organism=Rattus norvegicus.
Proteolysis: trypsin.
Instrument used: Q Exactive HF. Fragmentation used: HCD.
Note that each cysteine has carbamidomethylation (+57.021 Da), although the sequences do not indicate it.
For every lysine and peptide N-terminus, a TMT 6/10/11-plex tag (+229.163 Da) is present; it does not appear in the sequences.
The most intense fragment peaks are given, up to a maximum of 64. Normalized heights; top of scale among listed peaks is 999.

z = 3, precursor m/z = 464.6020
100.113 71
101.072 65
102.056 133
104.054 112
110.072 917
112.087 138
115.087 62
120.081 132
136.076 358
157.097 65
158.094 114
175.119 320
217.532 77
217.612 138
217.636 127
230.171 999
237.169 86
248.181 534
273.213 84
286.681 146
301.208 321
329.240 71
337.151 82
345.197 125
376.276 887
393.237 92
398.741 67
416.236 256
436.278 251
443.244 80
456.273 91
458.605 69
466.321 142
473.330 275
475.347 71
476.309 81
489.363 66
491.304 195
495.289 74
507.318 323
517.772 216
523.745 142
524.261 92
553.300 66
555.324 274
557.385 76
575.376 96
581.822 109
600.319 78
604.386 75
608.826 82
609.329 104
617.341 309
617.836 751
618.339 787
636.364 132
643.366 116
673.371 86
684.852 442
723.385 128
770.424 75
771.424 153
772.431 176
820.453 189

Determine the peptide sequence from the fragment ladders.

The precursor, m/z 464.6020 with charge state 3+, has neutral mass 1390.784 Da.

Stepping through the y ions from the C-terminus, beginning from water plus a proton (19.018):
y1 376.276: +357.258 = K(+229.16)
y2 507.318: +131.042 = M
y3 636.364: +129.046 = E
y4 723.385: +87.021 = S
y5 820.453: +97.068 = P
The gap from the last y ion to the whole peptide (MH+) is 571.34, which corresponds to a gap (could be R + W, after taking off the terminal +229.16, in either order)

Partial sequence: [571.34]PSEMK.

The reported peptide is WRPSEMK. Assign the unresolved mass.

Gap 571.34 -> [TMT6plex]-WR (571.343)
Peptide mass: 1390.780 Da (calculated).

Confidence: near certain
Matched peaks:
376.276,y1
507.318,y2
636.364,y3
723.385,y4
820.453,y5
286.681,b2++
443.244,b5++
618.339,y3-H2O
555.324,b2-NH3
458.605,precursor-H2O+++
102.056,E immonium
104.054,M immonium
112.087,R-NH3 immonium
230.171,whole tag